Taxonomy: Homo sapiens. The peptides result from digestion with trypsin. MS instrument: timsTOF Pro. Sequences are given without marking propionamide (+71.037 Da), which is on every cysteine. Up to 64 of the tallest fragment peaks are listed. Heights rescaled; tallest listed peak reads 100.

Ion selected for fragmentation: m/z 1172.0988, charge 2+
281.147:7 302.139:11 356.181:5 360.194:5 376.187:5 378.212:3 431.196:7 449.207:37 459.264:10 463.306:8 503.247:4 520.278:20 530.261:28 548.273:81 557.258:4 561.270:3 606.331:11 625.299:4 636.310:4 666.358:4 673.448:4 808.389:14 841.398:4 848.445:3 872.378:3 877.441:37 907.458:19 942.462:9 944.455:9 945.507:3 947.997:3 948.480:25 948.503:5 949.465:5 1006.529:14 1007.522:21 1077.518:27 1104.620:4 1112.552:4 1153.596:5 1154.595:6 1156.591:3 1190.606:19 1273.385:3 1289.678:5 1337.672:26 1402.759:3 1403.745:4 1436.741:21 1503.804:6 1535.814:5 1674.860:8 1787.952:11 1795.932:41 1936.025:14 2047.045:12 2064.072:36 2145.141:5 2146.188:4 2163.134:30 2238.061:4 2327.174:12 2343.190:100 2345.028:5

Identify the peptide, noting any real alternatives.
1) TAEFVPYVVFIEAPDFETLR, very high

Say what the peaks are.
302.139 → b3
360.194 → internal-VPY
376.187 → internal-EFV
431.196 → b4-H2O
449.207 → b4
459.264 → internal-VPYV
520.278 → a5
530.261 → b5-H2O
548.273 → b5
606.331 → internal-PYVVF
808.389 → b7
877.441 → y7
907.458 → b8
947.997 → y16^2
948.480 → y8
948.503 → y16^2 iso1
1006.529 → b9
1077.518 → y9
1153.596 → b10
1154.595 → b10 iso1
1190.606 → y10
1337.672 → y11
1436.741 → y12
1535.814 → y13
1795.932 → y15
2343.190 → precursor

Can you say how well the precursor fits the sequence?
-0.2 ppm, based on a calculated m/z of 1172.0990.